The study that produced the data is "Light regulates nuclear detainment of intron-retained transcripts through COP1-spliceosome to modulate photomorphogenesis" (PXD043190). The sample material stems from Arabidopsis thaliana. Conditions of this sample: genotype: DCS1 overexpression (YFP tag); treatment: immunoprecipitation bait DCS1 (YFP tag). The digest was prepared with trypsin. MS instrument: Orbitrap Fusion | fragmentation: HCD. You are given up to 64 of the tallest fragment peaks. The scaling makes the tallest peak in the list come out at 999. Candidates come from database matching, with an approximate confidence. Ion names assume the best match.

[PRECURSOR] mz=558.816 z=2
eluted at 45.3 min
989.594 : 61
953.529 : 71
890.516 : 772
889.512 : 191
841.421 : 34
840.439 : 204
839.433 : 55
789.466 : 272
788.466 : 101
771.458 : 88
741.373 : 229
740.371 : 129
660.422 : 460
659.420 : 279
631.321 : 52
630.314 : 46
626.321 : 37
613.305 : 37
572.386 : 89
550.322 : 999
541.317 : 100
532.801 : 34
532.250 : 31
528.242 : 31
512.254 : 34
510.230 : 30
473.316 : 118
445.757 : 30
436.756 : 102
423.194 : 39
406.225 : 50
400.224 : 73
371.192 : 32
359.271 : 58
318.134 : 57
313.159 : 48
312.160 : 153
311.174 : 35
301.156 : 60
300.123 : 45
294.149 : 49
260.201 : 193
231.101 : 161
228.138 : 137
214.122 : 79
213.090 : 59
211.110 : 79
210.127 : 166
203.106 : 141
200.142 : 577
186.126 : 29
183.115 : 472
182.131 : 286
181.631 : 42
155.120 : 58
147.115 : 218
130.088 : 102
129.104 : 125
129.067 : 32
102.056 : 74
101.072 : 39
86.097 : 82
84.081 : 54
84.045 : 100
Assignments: 84.045 = E-H2O immonium; 84.081 = K-NH3 immonium; 86.097 = L/I immonium; 101.072 = a1; 102.056 = E immonium; 129.104 = y1-H2O; 130.088 = y1-NH3; 147.115 = y1; 200.142 = a2; 210.127 = b2-H2O; 211.110 = b2-NH3; 228.138 = b2; 260.201 = y2; 300.123 = int(TES-H2O); 301.156 = int(SVN); 311.174 = b3-H2O; 312.160 = b3-NH3; 318.134 = int(TES); 359.271 = y3; 400.224 = int(SVNV); 473.316 = y4; 528.242 = b5-NH3; 572.386 = y5; 626.321 = b6-H2O; 659.420 = y6; 740.371 = b7-H2O; 788.466 = y7; 839.433 = b8-H2O; 889.512 = y8
First choice: QVTESVNVLK, very high, 99%
Formula: C48H85N13O17
Calculated monoisotopic mass: 1115.6186 Da
Intensity explained: 40%
Precursor neutral mass: 1115.617 Da
Order not shown by the fragments: Q1-V2